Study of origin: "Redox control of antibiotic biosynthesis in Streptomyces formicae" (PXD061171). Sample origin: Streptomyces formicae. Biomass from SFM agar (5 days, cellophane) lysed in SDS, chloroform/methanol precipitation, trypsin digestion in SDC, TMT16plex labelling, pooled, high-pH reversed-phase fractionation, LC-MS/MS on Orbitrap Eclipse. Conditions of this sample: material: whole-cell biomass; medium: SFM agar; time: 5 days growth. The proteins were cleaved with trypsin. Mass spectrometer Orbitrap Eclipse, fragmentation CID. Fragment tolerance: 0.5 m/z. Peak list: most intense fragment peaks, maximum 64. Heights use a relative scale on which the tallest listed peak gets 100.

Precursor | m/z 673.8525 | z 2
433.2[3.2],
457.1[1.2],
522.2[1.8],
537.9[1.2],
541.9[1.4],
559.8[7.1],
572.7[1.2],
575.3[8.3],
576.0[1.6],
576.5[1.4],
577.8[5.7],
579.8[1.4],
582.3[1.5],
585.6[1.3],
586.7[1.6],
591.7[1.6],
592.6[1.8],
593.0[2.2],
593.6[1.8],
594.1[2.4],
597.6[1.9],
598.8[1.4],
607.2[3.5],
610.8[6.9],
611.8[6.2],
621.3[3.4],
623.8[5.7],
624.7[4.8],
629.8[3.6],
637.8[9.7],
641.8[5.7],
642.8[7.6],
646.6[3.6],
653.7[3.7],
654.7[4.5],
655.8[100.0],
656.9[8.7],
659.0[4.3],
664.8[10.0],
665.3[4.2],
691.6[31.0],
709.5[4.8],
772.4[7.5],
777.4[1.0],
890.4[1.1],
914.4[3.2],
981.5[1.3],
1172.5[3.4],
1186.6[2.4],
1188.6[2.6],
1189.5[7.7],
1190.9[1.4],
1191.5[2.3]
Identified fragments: 575.3 = y5, 914.4 = y8 +HSD, 433.2 = b1 +[+304.2071]-Q, 772.4 = b4 +HSD, 1172.5 = b8, 664.8 = p-H2O²⁺
Proposed sequence: [+304.2071]-QHSDTVAER 0.99
PTMs: a TMTpro tag on the N-terminus; Molecular formula: C49[13C]7H92N16[15N]2O20; Monoisotopic mass: 1345.6911 Da; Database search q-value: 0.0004